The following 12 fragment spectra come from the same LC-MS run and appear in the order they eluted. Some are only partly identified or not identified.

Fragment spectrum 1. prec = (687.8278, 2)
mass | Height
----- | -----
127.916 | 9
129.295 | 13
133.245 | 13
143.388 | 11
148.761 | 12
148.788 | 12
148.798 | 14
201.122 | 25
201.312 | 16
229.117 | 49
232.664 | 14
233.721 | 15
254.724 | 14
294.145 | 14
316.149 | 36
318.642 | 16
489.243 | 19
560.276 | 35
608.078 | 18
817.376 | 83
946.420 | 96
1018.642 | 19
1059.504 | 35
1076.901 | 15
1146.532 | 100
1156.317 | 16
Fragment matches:
| m/z | ion |
|---|---|
| 489.243 | y4 |
| 560.276 | y5 +A |
| 817.376 | y7 +QE |
| 946.420 | y8 +E |
| 1059.504 | y9 +L |
| 1146.532 | y10 +S |
| 229.117 | b2 +VE |
| 316.149 | b3 +S |
| 201.122 | a2 |
Plausible peptides: {"VESLEQEAANER": "99%"}
Formula: C55H91N17O24; Backbone bonds with an ion: 6 of 11

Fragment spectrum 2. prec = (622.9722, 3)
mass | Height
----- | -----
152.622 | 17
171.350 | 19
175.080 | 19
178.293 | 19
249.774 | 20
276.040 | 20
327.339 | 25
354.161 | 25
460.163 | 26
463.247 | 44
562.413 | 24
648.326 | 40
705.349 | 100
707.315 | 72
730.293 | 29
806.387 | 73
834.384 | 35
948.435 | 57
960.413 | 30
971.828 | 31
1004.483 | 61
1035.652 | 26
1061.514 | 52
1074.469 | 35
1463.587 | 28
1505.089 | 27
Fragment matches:
| m/z | ion |
|---|---|
| 648.326 | y6 |
| 705.349 | y7 +G |
| 834.384 | y8 +E |
| 948.435 | y9 +N |
| 1061.514 | y10 +I |
| 707.315 | b6 |
| 354.161 | b6²⁺ |
| 806.387 | b7 +V |
Plausible peptides: {"KNM[+15.9949]GM[+15.9949]IVINEGSLDGTR": "90%"}
Formula: C75H131N23O28S2; Backbone bonds with an ion: 6 of 16

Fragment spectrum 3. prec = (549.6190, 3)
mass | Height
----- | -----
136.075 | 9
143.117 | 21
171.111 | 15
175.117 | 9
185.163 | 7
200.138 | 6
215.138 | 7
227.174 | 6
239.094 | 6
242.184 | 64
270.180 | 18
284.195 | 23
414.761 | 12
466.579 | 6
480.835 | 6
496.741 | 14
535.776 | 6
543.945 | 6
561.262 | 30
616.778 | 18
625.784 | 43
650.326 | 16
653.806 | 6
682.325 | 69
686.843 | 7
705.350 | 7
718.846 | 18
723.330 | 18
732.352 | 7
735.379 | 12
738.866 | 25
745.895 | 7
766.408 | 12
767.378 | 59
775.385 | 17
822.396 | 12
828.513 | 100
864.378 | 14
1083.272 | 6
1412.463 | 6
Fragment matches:
| m/z | ion |
|---|---|
| 175.117 | y1 +R |
| 864.378 | y7 |
| 496.741 | y8²⁺ +K |
| 561.262 | y9²⁺ +E |
| 625.784 | y10²⁺ +E |
| 682.325 | y11²⁺ +L |
| 738.866 | y12²⁺ +L |
| 767.378 | y13²⁺ +G |
| 171.111 | b2 +LG |
| 284.195 | b3 +L |
| 616.778 | y10-H2O²⁺ |
| 650.326 | y11-CH4SO²⁺ |
| 735.379 | y13-CH4SO²⁺ |
| 143.117 | a2 |
| 227.174 | internal LL |
Plausible peptides: {"LGLLEEKDQM[+15.9949]EAVR": "99%"}
Formula: C69H119N19O25S; Backbone bonds with an ion: 8 of 13

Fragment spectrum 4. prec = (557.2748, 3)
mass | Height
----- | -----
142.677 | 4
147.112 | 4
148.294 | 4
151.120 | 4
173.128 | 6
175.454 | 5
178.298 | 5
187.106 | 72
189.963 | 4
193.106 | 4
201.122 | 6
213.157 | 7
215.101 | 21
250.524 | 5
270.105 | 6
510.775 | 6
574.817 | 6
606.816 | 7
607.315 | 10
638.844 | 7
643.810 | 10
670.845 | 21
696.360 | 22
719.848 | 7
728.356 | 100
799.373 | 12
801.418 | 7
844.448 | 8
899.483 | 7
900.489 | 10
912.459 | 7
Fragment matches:
| m/z | ion |
|---|---|
| 147.112 | y1 +K |
| 606.816 | y10²⁺ |
| 670.845 | y12²⁺ +GA |
| 728.356 | y13²⁺ +D |
| 215.101 | b2 +DV |
| 201.122 | y2-NH3 |
| 574.817 | y10-CH4SO²⁺ |
| 638.844 | y12-CH4SO²⁺ |
| 696.360 | y13-CH4SO²⁺ |
| 719.848 | y13-NH3²⁺ |
| 187.106 | a2 |
Plausible peptides: {"DVDGAYM[+15.9949]TKVDLQAK": "85%", "other": "15%"}
Formula: C71H116N18O26S; Backbone bonds with an ion: 4 of 14

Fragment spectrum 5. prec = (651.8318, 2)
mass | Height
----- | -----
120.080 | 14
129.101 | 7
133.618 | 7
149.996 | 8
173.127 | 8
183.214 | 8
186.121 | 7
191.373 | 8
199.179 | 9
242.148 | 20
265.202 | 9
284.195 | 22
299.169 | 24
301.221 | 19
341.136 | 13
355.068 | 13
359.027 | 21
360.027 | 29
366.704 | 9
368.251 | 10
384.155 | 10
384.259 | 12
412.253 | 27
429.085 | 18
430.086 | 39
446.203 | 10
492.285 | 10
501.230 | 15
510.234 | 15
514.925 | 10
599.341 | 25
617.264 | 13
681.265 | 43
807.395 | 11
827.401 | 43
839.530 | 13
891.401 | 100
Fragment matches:
| m/z | ion |
|---|---|
| 681.265 | y5 |
| 341.136 | y5²⁺ |
| 891.401 | y7 +PI |
| 446.203 | y7²⁺ |
| 510.234 | y8²⁺ +Q |
| 284.195 | b3 +LGI |
| 412.253 | b4 +Q |
| 617.264 | y5-CH4SO |
| 827.401 | y7-CH4SO |
| 501.230 | y8-H2O²⁺ |
| 384.259 | a4 |
| 299.169 | internal GIQ |
Plausible peptides: {"LGIQPIPM[+15.9949]M[+15.9949]DR": "90%"}
Formula: C55H95N15O17S2; Backbone bonds with an ion: 3 of 10

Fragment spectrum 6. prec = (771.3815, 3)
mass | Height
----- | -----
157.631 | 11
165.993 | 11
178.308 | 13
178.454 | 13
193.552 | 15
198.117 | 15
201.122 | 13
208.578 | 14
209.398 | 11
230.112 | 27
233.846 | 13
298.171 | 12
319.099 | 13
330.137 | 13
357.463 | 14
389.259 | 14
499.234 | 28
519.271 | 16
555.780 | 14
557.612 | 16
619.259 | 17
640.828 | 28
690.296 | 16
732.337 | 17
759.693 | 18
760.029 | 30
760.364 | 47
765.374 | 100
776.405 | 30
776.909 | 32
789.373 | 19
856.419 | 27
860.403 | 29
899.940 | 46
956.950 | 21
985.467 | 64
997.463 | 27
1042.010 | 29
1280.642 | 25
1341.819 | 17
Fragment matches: no ion series assigned
Plausible peptides: unknown

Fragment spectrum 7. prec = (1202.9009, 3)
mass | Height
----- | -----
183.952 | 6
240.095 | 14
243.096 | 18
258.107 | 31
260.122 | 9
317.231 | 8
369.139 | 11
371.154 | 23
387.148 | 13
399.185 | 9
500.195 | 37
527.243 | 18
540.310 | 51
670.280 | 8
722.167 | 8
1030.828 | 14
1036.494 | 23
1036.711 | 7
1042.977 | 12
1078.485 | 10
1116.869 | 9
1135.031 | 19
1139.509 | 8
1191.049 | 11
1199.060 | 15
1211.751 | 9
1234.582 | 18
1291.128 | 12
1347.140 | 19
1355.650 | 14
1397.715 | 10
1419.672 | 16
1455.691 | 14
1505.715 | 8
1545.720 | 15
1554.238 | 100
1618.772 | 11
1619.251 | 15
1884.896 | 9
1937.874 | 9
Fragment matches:
| m/z | ion |
|---|---|
| 540.310 | y5 |
| 1397.715 | y12 |
| 1042.977 | y18²⁺ |
| 1078.485 | y19²⁺ +A |
| 1135.031 | y20²⁺ +I |
| 1199.060 | y21²⁺ +Q |
| 1234.582 | y22²⁺ +A |
| 1291.128 | y23²⁺ +L |
| 1419.672 | y25²⁺ +EQ |
| 1505.715 | y27²⁺ +TA |
| 1554.238 | y28²⁺ +P |
| 1618.772 | y29²⁺ +E |
| 243.096 | b2 +[+42.0106]-AE |
| 371.154 | b3 +Q |
| 500.195 | b4 +E |
| 1139.509 | b10 |
| 1545.720 | y28-NH3²⁺ |
| 240.095 | internal EQ-H2O |
| 258.107 | internal EQ |
| 369.139 | internal EQE-H2O |
| 387.148 | internal EQE |
| 399.185 | internal EPTA |
| 527.243 | internal PTAEQ |
Plausible peptides: {"[+42.0106]-AEQEPTAEQLAQIAAENEEDEHSVNYKPPAQK": "90%"}
Formula: C153H236N42O59; Backbone bonds with an ion: 13 of 31

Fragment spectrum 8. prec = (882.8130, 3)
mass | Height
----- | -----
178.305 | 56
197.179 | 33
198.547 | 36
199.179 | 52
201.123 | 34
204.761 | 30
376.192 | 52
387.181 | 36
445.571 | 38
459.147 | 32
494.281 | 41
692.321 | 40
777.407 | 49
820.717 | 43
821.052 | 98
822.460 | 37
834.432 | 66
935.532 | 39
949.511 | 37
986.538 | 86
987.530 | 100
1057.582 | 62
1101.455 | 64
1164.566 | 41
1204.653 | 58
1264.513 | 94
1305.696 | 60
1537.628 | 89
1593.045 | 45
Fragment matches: no ion series assigned
Plausible peptides: unidentified

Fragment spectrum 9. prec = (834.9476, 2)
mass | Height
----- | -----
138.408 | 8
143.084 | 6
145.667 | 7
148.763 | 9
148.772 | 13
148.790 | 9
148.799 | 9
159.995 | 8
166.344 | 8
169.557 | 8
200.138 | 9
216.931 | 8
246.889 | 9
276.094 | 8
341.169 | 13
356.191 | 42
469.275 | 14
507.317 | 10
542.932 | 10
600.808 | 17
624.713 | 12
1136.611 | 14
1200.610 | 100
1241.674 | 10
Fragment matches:
| m/z | ion |
|---|---|
| 1200.610 | y10 |
| 600.808 | y10²⁺ |
| 356.191 | b3 +NLQ |
| 469.275 | b4 +I |
| 200.138 | a2 |
Plausible peptides: {"NLQIPPEDLIEM[+15.9949]LK": "60%", "other": "40%"}

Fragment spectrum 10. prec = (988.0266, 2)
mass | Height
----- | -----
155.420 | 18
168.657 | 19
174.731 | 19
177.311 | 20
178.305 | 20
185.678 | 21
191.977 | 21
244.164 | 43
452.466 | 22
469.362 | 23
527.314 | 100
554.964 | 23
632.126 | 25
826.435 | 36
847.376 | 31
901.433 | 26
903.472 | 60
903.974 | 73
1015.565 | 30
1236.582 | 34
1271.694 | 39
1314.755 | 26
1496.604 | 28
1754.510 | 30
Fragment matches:
| m/z | ion |
|---|---|
| 244.164 | y2 +PK |
| 527.314 | y5 +PSV |
| 1015.565 | y9 |
| 847.376 | b8 |
| 1236.582 | b11 +IEF |
Plausible peptides: {"LGIAM[+15.9949]SEEIEFIVPSVPK": "90%"}
Formula: C90H147N19O28S; Backbone bonds with an ion: 5 of 17

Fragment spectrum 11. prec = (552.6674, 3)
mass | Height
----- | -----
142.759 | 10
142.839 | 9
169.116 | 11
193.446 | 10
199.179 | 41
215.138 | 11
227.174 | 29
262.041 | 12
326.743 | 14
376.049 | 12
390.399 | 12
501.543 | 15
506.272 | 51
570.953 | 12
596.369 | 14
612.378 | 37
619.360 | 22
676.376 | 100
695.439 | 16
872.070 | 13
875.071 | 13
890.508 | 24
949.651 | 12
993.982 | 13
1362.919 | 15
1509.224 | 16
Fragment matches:
| m/z | ion |
|---|---|
| 506.272 | y4 |
| 619.360 | y5 +L |
| 676.376 | y6 +G |
| 890.508 | y8 +TL |
| 227.174 | b2 +LL |
| 596.369 | b6 |
| 695.439 | b7 +V |
| 612.378 | y6-CH4SO |
| 199.179 | a2 |
| 215.138 | internal TL |
Plausible peptides: {"LLLAANVATLGLLM[+15.9949]AR": "90%"}
Formula: C74H134N20O20S; Backbone bonds with an ion: 7 of 15

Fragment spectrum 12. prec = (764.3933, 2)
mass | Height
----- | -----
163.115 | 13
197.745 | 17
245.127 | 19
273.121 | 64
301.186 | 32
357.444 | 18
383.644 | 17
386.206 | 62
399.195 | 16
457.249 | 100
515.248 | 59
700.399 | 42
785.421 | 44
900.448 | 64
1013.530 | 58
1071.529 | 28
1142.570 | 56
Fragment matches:
| m/z | ion |
|---|---|
| 1071.529 | y8 |
| 1142.570 | y9 +A |
| 386.206 | b3 +QKE |
| 457.249 | b4 +A |
| 245.127 | y2-NH3 |
Plausible peptides: {"QKEAYLEFEKSR": "60%", "other": "40%"}

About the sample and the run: The sample was sourced from Homo sapiens. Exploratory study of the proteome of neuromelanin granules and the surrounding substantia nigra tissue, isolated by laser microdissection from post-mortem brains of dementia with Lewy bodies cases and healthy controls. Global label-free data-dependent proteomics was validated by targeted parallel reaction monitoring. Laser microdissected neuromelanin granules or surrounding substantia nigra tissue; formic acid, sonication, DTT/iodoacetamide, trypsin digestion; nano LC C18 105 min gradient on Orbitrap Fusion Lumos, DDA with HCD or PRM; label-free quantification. The proteins underwent trypsin digestion. Which instrument and fragmentation? Orbitrap Fusion Lumos and HCD.